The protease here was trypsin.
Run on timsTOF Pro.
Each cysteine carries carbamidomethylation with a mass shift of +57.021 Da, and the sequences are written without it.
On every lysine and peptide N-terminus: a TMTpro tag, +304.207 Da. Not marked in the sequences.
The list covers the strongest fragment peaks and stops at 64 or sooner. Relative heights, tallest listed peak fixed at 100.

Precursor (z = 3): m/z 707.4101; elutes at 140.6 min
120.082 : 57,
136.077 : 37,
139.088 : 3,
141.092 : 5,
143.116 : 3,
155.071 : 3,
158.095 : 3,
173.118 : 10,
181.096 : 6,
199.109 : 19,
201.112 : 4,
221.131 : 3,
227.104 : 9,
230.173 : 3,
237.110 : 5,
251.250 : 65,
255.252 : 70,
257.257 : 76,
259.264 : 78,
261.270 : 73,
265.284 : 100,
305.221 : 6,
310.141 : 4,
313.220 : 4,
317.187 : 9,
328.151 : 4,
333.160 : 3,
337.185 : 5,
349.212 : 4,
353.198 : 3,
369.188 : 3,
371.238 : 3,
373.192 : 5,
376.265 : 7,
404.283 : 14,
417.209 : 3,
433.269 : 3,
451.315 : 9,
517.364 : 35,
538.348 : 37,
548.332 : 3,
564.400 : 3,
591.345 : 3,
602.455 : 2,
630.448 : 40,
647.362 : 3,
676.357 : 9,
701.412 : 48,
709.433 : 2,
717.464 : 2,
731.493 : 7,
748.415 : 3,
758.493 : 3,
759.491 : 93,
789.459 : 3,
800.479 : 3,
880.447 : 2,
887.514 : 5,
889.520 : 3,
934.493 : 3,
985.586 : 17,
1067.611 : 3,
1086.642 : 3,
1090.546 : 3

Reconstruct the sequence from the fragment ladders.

Precursor m/z 707.4101, charge 3+, neutral mass 2119.208 Da.

For the y series, read from the C-terminus and start from water plus a proton (19.018):
y1 451.315: +432.297 = K(+304.21)
y2 538.348: +87.033 = S
y3 701.412: +163.064 = Y
y4 800.479: +99.067 = V
y5 887.514: +87.035 = S
Delta (MH+ - last y): 1232.70 = an unresolved gap

b series read N-terminus first; origin at a proton (1.007):
b1 404.283: +403.276 = V with the terminal +304.21
b2 517.364: +113.081 = L/I
b3 630.448: +113.084 = L/I
b4 759.491: +129.043 = E
b6 985.586: +226.095 = a gap (could be E + P, in either order)
b7 1086.642: +101.056 = T

Between the cleavages of b 1086.642 and y 887.514, by the precursor mass: 147.07 = F

Partial sequence: VLLE(226.095 Da)TFSVYSK. Leu and Ile weigh the same, so both are written L.

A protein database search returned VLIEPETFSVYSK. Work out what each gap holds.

PE weighs 226.095, for the gap of 226.095.
Peptide mass: 2119.206 Da (calculated).

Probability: 99%
Peak assignments: 120.082 Imm-F; 136.077 Imm-Y; 310.141 int. PET-H2O; 328.151 int. PET; 404.283 b1; 451.315 y1; 517.364 b2; 538.348 y2; 602.455 a3; 630.448 b3; 701.412 y3; 731.493 a4; 759.491 b4; 800.479 y4; 887.514 y5; 985.586 b6; 1086.642 b7